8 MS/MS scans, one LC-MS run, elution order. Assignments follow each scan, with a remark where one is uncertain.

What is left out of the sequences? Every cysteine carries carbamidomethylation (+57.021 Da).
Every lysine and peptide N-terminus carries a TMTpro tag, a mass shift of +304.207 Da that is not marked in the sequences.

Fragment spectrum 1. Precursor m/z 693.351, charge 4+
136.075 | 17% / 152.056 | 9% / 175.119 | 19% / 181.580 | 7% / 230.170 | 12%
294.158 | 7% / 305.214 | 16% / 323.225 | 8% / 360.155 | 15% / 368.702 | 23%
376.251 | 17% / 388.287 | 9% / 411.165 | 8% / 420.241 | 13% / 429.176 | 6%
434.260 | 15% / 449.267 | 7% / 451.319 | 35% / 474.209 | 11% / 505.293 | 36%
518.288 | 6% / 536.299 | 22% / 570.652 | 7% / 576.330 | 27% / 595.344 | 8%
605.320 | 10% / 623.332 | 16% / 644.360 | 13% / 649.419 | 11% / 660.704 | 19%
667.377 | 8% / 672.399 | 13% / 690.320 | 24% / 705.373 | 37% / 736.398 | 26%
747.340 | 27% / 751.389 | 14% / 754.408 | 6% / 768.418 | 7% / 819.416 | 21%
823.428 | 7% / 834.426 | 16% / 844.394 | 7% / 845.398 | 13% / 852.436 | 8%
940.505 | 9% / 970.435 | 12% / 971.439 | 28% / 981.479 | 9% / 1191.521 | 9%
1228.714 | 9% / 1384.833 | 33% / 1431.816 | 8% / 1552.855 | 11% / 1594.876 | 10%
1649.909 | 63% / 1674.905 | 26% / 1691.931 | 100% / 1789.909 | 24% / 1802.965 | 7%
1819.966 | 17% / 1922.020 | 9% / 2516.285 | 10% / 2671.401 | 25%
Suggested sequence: SGSSQTEPYLERPS(ph)PTRPLQR (confident, 98%)
Matched intensity: 31%
Organism: Mus musculus
Fragment ions: y(1) at 175.119, y(7)^2 at 434.260, y(14) at 1789.909, b(2) at 449.267, b(3) at 536.299, b(4) at 623.332, b(5) at 751.389, b(6) at 852.436, b(7) at 981.479, y(10)-H3PO4^2 at 595.344, y(12)-H3PO4 at 1431.816, y(13)-H3PO4 at 1594.876, y(14)-H3PO4 at 1691.931, y(16)-H3PO4 at 1922.020, b(3)-H2O at 518.288, b(4)-H2O at 605.320, b(6)-H2O at 834.426, imm Y at 136.075, cleaved tag at 305.214

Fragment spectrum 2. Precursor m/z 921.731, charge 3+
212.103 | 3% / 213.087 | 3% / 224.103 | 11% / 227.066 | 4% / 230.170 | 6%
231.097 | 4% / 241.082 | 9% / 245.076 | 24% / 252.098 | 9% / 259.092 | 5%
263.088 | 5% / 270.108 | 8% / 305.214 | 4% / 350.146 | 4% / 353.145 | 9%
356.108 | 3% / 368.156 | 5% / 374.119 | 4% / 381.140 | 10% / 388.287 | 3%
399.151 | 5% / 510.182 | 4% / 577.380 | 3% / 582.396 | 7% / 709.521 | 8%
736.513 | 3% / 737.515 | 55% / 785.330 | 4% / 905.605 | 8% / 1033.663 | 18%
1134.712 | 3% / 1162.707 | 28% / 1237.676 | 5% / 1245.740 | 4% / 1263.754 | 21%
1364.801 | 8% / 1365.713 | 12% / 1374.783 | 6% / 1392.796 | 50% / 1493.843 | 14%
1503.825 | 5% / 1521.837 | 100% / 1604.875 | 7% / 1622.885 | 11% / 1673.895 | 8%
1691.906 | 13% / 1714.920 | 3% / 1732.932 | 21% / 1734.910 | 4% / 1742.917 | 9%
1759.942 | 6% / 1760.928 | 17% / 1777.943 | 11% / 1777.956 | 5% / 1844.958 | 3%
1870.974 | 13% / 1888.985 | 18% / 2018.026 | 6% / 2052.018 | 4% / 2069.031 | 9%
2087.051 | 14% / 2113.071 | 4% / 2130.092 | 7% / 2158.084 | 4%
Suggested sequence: KPAQETEETS(ph)SQES(ph)AEED (possible, 45%); or KPAQETEETS(ph)S(ph)QESAEED (unlikely, 35%); or KPAQETEETSS(ph)QES(ph)AEED (unlikely, 15%)
Same sequence; the site is what is uncertain.
Organism: Mus musculus
Fragment ions for the leading candidate: y(2) at 263.088, b(1) at 737.515, b(3) at 905.605, b(4) at 1033.663, b(5) at 1162.707, b(6) at 1263.754, b(7) at 1392.796, b(8) at 1521.837, b(9) at 1622.885, y(2)-H2O at 245.076, y(3)-H2O at 374.119, b(6)-H2O at 1245.740, b(7)-H2O at 1374.783, b(8)-H2O at 1503.825, b(9)-H2O at 1604.875, b(10)-H3PO4 at 1691.906, a(1) at 709.521, a(5) at 1134.712, a(7) at 1364.801, a(8) at 1493.843, internal ET-H2O at 213.087, internal ET at 231.097, internal EE-H2O at 241.082, internal EE at 259.092, cleaved tag at 305.214

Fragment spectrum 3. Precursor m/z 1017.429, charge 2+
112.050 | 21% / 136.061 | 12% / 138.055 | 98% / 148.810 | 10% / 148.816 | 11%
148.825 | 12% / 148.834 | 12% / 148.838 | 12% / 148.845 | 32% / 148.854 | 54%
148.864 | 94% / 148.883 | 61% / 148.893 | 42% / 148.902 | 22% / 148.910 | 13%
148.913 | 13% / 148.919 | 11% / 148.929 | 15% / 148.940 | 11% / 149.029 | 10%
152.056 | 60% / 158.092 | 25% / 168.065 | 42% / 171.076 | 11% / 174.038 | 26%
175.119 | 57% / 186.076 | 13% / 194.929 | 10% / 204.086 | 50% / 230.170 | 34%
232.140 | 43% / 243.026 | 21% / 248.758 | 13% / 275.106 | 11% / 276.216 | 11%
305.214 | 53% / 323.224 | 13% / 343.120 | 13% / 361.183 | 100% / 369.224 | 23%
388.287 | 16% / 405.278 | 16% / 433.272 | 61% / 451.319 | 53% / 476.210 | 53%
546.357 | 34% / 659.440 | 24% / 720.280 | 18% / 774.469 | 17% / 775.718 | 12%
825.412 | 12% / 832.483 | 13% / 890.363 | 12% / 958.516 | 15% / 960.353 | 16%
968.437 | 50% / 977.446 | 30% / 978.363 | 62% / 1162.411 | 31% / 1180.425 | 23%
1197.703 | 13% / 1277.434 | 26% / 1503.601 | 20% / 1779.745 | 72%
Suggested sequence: QLLDS(ph)DEEEDDEGR (confident, 99%)
Matched intensity: 38%
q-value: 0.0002
Organism: Mus musculus
Fragment ions: y(1) at 175.119, y(2) at 232.140, y(3) at 361.183, y(4) at 476.210, y(6) at 720.280, y(8) at 978.363, b(1) at 433.272, b(2) at 546.357, b(3) at 659.440, b(4) at 774.469, y(1)-NH3 at 158.092, y(8)-H2O at 960.353, y(10)-H3PO4 at 1162.411, y(11)-H3PO4 at 1277.434, y(13)-H3PO4 at 1503.601, b(6)-H3PO4 at 958.516, a(1) at 405.278, precursor-H3PO4^2 at 968.437, cleaved tag at 305.214

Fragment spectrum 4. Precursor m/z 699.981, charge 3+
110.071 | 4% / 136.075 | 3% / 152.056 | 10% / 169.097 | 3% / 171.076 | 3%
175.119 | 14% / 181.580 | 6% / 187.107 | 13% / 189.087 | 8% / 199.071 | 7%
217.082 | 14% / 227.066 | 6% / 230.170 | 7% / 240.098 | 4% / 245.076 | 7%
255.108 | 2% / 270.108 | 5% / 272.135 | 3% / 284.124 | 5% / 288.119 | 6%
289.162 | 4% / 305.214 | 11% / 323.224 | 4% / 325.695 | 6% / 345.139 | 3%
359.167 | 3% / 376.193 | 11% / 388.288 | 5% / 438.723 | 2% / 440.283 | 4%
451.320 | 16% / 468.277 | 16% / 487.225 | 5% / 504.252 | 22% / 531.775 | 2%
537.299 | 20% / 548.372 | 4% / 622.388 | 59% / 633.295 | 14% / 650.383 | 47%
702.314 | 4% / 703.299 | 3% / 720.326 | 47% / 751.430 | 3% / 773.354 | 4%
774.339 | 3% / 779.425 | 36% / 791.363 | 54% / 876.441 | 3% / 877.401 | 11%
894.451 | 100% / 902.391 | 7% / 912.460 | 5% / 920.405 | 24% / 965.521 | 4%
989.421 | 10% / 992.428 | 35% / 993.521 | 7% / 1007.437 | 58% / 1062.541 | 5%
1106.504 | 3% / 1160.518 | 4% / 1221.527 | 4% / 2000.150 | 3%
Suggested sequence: YS(ph)LEDVSEASEQSNR (confident, 99%)
Matched intensity: 80%
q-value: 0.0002
Organism: Mus musculus
Fragment ions: y(1) at 175.119, y(2) at 289.162, y(3) at 376.193, y(4) at 504.252, y(5) at 633.295, y(6) at 720.326, y(7) at 791.363, y(8) at 920.405, y(9) at 1007.437, y(10) at 1106.504, y(11) at 1221.527, b(1) at 468.277, b(4) at 877.401, b(5) at 992.428, y(2)-NH3 at 272.135, y(3)-NH3 at 359.167, y(4)-NH3 at 487.225, y(6)-H2O at 702.314, y(6)-NH3 at 703.299, y(7)-H2O at 773.354, y(7)-NH3 at 774.339, y(8)-H2O at 902.391, y(9)-H2O at 989.421, b(2)-H3PO4 at 537.299, b(3)-H3PO4 at 650.383, b(4)-H3PO4 at 779.425, b(5)-H3PO4 at 894.451, b(6)-H3PO4 at 993.521, b(7)-H2O at 1160.518, a(1) at 440.283, internal VS-H2O at 169.097, internal VS at 187.107, internal SE-CO at 189.087, internal SE-H2O at 199.071, internal SE at 217.082, internal ED-H2O at 227.066, internal ED at 245.076, internal SEA-H2O at 270.108, internal SEA at 288.119, internal SEQ at 345.139, imm Y at 136.075, cleaved tag at 305.214

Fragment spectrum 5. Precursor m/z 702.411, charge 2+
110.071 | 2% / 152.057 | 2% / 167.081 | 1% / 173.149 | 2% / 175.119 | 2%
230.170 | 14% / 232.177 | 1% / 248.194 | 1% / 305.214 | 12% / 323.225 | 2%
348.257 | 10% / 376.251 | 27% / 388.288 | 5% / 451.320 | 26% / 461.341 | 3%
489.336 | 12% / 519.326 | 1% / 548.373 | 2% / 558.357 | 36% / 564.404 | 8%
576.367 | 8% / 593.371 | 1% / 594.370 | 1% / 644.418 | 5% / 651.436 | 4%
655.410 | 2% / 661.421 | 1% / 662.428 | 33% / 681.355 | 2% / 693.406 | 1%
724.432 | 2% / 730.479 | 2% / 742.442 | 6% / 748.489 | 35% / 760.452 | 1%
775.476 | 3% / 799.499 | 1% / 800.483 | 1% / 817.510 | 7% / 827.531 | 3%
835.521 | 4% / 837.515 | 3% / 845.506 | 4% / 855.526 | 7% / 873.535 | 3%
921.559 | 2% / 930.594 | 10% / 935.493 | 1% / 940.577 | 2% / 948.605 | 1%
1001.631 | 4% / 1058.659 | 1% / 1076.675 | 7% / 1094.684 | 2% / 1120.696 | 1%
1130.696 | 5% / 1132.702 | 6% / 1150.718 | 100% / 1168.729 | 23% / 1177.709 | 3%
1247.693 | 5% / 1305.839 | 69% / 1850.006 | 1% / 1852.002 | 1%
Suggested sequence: AIS(ph)PSIK (confident, 99%)
Matched intensity: 38%
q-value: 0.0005
Organism: Mus musculus
Fragment ions: y(1) at 451.320, y(2) at 564.404, y(3) at 651.436, y(4) at 748.489, b(1) at 376.251, b(2) at 489.336, y(4)-H2O at 730.479, y(5)-H3PO4 at 817.510, y(6)-H3PO4 at 930.594, b(3)-H3PO4 at 558.357, b(4)-H3PO4 at 655.410, b(5)-H3PO4 at 742.442, b(6)-H3PO4 at 855.526, b(6)-H2O at 935.493, a(1) at 348.257, a(2) at 461.341, precursor-H2O^2 at 693.406, cleaved tag at 305.214

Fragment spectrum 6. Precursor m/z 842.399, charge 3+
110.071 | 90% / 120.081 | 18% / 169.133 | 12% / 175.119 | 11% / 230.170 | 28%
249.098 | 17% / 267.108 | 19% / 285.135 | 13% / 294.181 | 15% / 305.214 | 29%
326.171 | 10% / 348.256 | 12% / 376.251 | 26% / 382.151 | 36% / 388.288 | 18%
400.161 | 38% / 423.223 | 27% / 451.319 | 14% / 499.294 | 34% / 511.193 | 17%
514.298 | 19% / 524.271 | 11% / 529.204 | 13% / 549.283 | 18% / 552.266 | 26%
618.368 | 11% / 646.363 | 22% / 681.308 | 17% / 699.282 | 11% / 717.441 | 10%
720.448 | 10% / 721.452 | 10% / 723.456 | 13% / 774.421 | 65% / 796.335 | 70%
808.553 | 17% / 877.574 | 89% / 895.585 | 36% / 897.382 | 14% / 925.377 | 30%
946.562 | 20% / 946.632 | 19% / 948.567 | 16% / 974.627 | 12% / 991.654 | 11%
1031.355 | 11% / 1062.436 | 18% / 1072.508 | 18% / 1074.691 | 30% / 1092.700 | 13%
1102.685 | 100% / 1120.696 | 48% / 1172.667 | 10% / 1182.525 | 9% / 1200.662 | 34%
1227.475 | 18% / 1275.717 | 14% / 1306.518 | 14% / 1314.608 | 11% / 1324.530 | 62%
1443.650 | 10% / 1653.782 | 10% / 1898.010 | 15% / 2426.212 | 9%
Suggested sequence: GHFQPLENQSECLS(ph)PELR (probable, 95%)
Matched intensity: 23%
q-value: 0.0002
Fragment ions: y(1) at 175.119, y(4) at 514.298, b(2) at 499.294, b(3) at 646.363, b(4) at 774.421, y(9)-H3PO4 at 1072.508, y(11)-H3PO4 at 1314.608, y(12)-H3PO4 at 1443.650, y(14)-H3PO4 at 1653.782, a(3) at 618.368, imm H at 110.071, imm F at 120.081, cleaved tag at 305.214

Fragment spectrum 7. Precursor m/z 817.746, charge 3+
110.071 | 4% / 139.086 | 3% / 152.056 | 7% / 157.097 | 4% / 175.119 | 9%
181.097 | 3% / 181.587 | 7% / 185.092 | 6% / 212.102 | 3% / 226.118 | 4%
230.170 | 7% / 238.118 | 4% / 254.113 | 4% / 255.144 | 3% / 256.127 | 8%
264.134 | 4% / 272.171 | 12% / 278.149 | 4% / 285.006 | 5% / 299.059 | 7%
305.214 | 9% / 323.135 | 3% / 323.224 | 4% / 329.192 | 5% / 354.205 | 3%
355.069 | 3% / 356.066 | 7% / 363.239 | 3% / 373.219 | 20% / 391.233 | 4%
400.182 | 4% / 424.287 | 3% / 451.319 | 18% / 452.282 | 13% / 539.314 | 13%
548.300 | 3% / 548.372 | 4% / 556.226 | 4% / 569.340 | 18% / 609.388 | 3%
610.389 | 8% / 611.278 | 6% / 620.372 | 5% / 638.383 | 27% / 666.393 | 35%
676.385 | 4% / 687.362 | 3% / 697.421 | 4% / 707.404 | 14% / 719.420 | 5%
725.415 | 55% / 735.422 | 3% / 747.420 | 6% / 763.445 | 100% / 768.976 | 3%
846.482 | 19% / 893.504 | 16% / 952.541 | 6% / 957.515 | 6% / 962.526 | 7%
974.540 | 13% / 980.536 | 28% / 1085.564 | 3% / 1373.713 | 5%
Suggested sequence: FSVSPASPSSQQT(ph)PPPVTPR (confident, 98%)
Matched intensity: 75%
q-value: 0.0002
Organism: Mus musculus
Fragment ions: y(1) at 175.119, y(2) at 272.171, y(3) at 373.219, y(5) at 569.340, y(6) at 666.393, y(7) at 763.445, b(1) at 452.282, b(2) at 539.314, b(3) at 638.383, b(4) at 725.415, b(6) at 893.504, b(7) at 980.536, y(2)-NH3 at 255.144, y(8)-H3PO4 at 846.482, y(9)-H3PO4 at 974.540, y(13)-H3PO4 at 1373.713, y(13)-H3PO4^2 at 687.362, b(3)-H2O at 620.372, b(4)-H2O at 707.404, b(7)-H2O at 962.526, a(1) at 424.287, a(3) at 610.389, a(4) at 697.421, a(7) at 952.541, internal SP-CO at 157.097, internal SP at 185.092, internal SPA-H2O at 238.118, internal SPA at 256.127, internal PPPV at 391.233, internal PSSQ at 400.182, cleaved tag at 305.214

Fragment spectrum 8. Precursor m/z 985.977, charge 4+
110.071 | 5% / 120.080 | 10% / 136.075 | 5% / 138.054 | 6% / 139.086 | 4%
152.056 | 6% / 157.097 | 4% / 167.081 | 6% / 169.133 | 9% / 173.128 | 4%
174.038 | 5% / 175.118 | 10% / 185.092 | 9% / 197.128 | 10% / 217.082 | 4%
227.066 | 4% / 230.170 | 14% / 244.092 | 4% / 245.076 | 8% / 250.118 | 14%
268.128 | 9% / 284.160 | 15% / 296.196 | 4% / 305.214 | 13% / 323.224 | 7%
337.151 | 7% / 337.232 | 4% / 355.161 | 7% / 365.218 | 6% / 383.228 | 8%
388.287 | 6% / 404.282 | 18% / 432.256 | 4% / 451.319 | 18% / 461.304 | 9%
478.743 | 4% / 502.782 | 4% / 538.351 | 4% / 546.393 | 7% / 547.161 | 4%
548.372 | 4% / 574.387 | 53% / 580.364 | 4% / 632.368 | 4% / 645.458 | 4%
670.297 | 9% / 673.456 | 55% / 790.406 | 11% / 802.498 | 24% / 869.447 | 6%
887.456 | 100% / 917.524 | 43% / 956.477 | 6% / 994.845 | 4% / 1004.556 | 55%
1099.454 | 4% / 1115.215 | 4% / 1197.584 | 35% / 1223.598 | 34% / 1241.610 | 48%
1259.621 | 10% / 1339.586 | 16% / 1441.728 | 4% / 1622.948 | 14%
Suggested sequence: VGLVEDSPSTAGDGDDSPVVSLTVPSTS(ph)PPSSSGLSR (probable, 90%)
Matched intensity: 69%
Organism: Mus musculus
Fragment ions: y(1) at 175.118, y(4) at 432.256, y(8) at 790.406, y(9) at 887.456, y(13) at 1339.586, y(13)^2 at 670.297, b(1) at 404.282, b(2) at 461.304, b(3) at 574.387, b(4) at 673.456, b(5) at 802.498, b(6) at 917.524, b(7) at 1004.556, y(9)-H2O at 869.447, y(10)-H3PO4 at 956.477, y(10)-H3PO4^2 at 478.743, y(13)-H3PO4 at 1241.610, y(15)-H3PO4 at 1441.728, a(3) at 546.393, a(4) at 645.458, internal SP-CO at 157.097, internal SP-H2O at 167.081, internal PV-CO at 169.133, internal SP at 185.092, internal PV at 197.128, internal ED-CO at 217.082, internal ED-H2O at 227.066, internal AGD at 244.092, internal ED at 245.076, internal SPV at 284.160, internal PVV at 296.196, internal SPVV at 383.228, cleaved tag at 305.214

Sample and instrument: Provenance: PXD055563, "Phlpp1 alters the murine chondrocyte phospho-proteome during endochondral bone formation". Sample species: Mus musculus. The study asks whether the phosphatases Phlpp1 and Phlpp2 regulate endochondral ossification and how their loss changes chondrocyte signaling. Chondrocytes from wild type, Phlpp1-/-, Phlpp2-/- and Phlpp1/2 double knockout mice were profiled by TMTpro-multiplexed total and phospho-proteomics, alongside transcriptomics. The sample: material: chondrocytes; extract: phosphopeptide enriched (Fe-NTA); fraction: 03. The digesting enzyme was trypsin. The experiment used Orbitrap Fusion Lumos as its mass spectrometer.